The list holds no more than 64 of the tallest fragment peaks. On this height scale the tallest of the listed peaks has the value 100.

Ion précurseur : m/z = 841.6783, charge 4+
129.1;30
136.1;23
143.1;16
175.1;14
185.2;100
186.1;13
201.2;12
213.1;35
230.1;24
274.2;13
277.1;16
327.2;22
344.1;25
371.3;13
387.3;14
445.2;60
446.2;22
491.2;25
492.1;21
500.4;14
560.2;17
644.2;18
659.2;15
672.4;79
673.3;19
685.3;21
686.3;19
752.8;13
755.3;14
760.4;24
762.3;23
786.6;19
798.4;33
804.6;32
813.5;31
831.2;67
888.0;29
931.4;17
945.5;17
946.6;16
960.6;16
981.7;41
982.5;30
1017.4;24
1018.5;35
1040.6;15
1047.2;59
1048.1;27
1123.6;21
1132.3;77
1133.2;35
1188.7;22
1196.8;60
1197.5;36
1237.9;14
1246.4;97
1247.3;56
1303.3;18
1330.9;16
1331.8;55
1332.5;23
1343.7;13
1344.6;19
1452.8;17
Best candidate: VINDNFGIVEGLMTTVHAYTATQKTVDGPSGK (almost certain)
PTMs: none
Theoretical neutral mass: 3362.6817 Da
Precursor error: +0.7 ppm
Bond coverage: 14 of 31
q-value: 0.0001
From protein: Glyceraldehyde-3-phosphate dehydrogenase (gapdh.L, Q8AY70)
Precursor neutral mass: 3362.684 Da
Order taken from the database: V1-I2, D4-F6, G7-I8, G11-L12, T14-H17, Y19-T20, A21-T25, G28-K32
Ion assignments:
y(5)	445.2
y(6)	560.2
y(7)	659.2
y(12)	1188.7
y(14)	1452.8
y(15)(2+)	762.3
y(19)(2+)	981.7
y(20)(2+)	1047.2
y(22)(2+)	1132.3
y(22)(3+)	755.3
y(23)(2+)	1196.8
y(23)(3+)	798.4
y(24)(2+)	1246.4
y(26)(3+)	888.0
b(2)	213.1
b(3)	327.2
y(1)-H2O	129.1
b(6)-H2O	685.3
a(2)	185.2
y(8) or b(7)	760.4
y(16)(2+) or y(24)(3+)	831.2
Imm-Y	136.1
y(5)+i	446.2

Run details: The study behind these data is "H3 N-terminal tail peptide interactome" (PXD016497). Sample from Xenopus laevis. Recorded for this sample: material: egg extract; extract: biotinylated H3.3 N-terminal tail peptide pull-down, streptavidin beads. Protein digestion was performed with trypsin. Fragmentation by HCD; spectra measured on Orbitrap Fusion. The fragment scans are low resolution (about ±0.5 m/z).